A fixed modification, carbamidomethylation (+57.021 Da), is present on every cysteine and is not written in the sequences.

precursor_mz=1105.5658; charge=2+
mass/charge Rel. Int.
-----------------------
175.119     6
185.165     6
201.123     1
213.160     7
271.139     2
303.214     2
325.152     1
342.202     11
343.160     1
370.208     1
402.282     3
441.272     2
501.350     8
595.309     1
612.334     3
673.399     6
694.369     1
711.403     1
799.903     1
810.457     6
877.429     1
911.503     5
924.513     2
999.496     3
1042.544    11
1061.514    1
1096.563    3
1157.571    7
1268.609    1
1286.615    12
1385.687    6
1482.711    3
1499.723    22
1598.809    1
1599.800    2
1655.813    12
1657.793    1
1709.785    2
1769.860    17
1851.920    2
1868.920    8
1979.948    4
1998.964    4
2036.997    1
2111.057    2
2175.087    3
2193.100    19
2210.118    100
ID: VIEVNGVNVEDMTHGDVVKR, 99%
Modifications: none
Calculated monoisotopic mass: 2209.1161 Da
Error: +0.4 ppm
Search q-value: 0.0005
Source protein: PDZ domain-containing protein (NEMVEDRAFT_v1g29735, A7S1S4)
Species: Nematostella vectensis
Neutral mass: 2209.117 Da
Residues whose order the peaks leave open: G15-D16
Fragment annotation: y_1 175.12 | y_2 303.21 | y_3 402.28 | y_4 501.35 | y_6 673.40 | y_7 810.46 | y_8 911.50 | y_9 1042.54 | y_10 1157.57 | y_11 1286.62 | y_12 1385.69 | y_13 1499.72 | y_14 1598.81 | y_14++ 799.90 | y_15 1655.81 | y_16 1769.86 | y_17 1868.92 | y_18++ 999.50 | y_19 2111.06 | b_2 213.16 | b_3 342.20 | b_4 441.27 | b_6 612.33 | b_7 711.40 | b_9 924.51 | b_16 1709.79 | y_11-H2O 1268.61 | y_13-NH3 1482.71 | y_18-H2O 1979.95 | b_6-NH3 595.31 | b_7-NH3 694.37 | a_2 185.17 | precursor-H2O++ 1096.56 | precursor 2210.12 | internal VNG 271.14 | internal EVN-H2O 325.15 | internal EVN 343.16 | internal VNGV 370.21 | y_14 13C 1599.80

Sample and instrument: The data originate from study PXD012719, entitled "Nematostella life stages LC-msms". This one is from Nematostella vectensis. Protease: trypsin. Mass spectrometer: Q Exactive. Multiply charged fragments may be listed at their singly charged m/z, since the data were charge-deconvoluted.